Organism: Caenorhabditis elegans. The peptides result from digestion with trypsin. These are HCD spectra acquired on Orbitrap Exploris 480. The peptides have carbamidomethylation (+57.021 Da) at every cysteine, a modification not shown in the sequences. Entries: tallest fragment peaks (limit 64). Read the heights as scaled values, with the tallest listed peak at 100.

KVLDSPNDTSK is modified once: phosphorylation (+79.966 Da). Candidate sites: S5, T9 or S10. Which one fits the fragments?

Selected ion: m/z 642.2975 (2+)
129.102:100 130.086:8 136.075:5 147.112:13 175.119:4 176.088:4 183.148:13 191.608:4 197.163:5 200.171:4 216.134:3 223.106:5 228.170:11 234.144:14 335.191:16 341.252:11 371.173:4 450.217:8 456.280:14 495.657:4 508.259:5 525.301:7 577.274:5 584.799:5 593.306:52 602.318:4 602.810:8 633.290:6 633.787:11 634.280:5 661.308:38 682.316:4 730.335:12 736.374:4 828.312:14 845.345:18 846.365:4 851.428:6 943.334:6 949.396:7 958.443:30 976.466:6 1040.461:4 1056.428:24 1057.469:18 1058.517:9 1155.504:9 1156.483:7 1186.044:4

It sits on S5: KVLDS[+79.9663]PNDTSK. S5, not T9, is consistent with y3 at 335.191, y4 at 450.217 and y6 at 661.308. It is S5, and not S10, that fits y2 at 234.144, y3 at 335.191 and y6 at 661.308.

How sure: 99%
Matched peaks: 129.10 (y1-H2O); 593.31 (p-H3PO4²⁺); 661.31 (y6); 958.44 (y9-H3PO4); 1056.43 (y9); 335.19 (y3); 456.28 (b4); 234.14 (y2); 828.31 (y7); 147.11 (y1); 730.34 (y7-H3PO4); 341.25 (b3); 228.17 (b2); 633.79 (p-NH3²⁺); 1155.50 (y10); 450.22 (y4); 130.09 (y1-NH3); 949.40 (b8); 525.30 (b5-H3PO4); 943.33 (y8); 633.29 (p-H2O²⁺); 851.43 (b8-H3PO4); 216.13 (y2-H2O)